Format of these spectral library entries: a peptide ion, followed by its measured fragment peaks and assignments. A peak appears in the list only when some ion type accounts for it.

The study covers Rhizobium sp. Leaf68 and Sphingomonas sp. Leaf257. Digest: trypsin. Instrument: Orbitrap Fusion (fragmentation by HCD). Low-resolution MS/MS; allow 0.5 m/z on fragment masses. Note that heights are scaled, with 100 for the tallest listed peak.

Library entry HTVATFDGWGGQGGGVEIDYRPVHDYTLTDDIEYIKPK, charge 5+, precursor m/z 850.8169
(120.1,13) Imm-F, (129.1,24) y1-H2O, (130.1,34) y1-NH3, (136.1,8) Imm-Y, (159.1,100) Imm-W,
(239.1,21) b2, (244.1,39) y2, (372.3,17) y3, (409.2,16) b4, (485.5,31) y4,
(492.3,18) b5-H2O, (508.4,9) b9 2+, (510.3,16) b5, (536.9,12) b10 2+, (639.3,8) b6-H2O,
(648.4,15) y5, (657.4,18) b6, (772.4,24) b7, (773.5,8) b7 13C, (811.4,21) b8-H2O,
(812.4,10) b8-H2O 13C, (829.5,38) b8, (908.5,8) y22 3+, (998.8,56) y26 3+, (1015.4,10) b9,
(1024.5,8) b20 2+, (1060.5,14) y28 3+, (1079.4,32) y29 3+
ID confidence: very strong, 99%

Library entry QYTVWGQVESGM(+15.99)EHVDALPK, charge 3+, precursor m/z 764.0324
(129.1,32) y1-H2O, (136.2,38) Imm-Y, (147.1,19) y1, (159.1,18) Imm-W, (226.2,28) y2-H2O,
(244.2,100) y2, (264.1,30) a2, (274.2,19) b2-H2O, (292.1,26) b2, (357.2,25) y3,
(375.1,31) b3-H2O, (376.1,35) b3-NH3, (428.3,30) y4, (475.2,27) b4-NH3, (543.4,26) y5,
(600.4,36) y11 2+, (642.4,21) y6, (661.3,19) b5-NH3 or y18-H2O 3+, (714.6,29) y13 2+, (758.1,72) prec-H2O 3+,
(806.7,38) y15 2+, (899.8,42) y16 2+, (908.5,19) y8
ID confidence: very strong, 99%

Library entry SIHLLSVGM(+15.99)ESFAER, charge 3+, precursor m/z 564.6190
(120.1,24) Imm-F, (173.1,19) a2, (175.1,43) y1, (201.1,14) b2, (304.2,14) y2,
(320.2,14) b3-H2O, (338.2,37) b3, (375.2,42) y3, (404.3,13) b8 2+, (433.3,12) b4-H2O,
(443.3,14) y7 2+, (451.2,44) b4, (522.3,83) y4, (523.4,14) y4 13C, (546.3,12) b5-H2O,
(609.3,100) y5, (610.3,17) y5 13C, (633.4,26) b6-H2O, (651.4,29) b6, (720.3,30) y6-H2O,
(738.3,63) y6, (739.3,17) y6 13C, (789.5,16) b8-H2O, (807.5,34) b8, (942.4,15) y8
ID confidence: very strong, 99%

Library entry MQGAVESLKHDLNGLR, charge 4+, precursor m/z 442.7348
(158.1,13) y1-NH3, (175.1,38) y1, (345.3,62) y3, (412.8,79) y7 2+, (459.3,79) y4,
(460.2,13) y4 13C, (476.9,48) y8 2+, (572.4,41) y5, (573.3,11) y5 13C, (577.0,72) y10 2+,
(641.5,81) y11 2+, (687.4,79) y6, (688.4,19) y6 13C, (691.1,18) y12 2+, (824.4,100) y7,
(825.4,29) y7 13C, (952.6,16) y8
ID confidence: very strong, 99%

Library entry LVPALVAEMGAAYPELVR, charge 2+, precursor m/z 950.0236
(136.2,11) Imm-Y, (175.1,19) y1, (185.1,22) a2, (213.1,12) b2, (274.2,9) y2,
(282.2,73) a3, (353.3,40) a4, (381.3,63) b4, (387.3,15) y3, (466.3,13) a5,
(494.4,41) b5, (495.4,9) b5 13C, (516.4,7) y4, (565.4,21) a6, (593.4,17) b6,
(613.4,100) y5, (614.4,18) y5 13C, (636.4,8) a7, (776.5,57) y6, (777.4,13) y6 13C,
(793.5,11) b8, (844.2,21) y16 2+, (847.5,47) y7, (848.5,15) y7 13C, (918.5,29) y8,
(919.5,10) y8 13C, (975.6,82) y9, (976.6,24) y9 13C, (1106.6,30) y10, (1107.5,8) y10 13C,
(1306.7,9) y12
ID confidence: very strong, 99%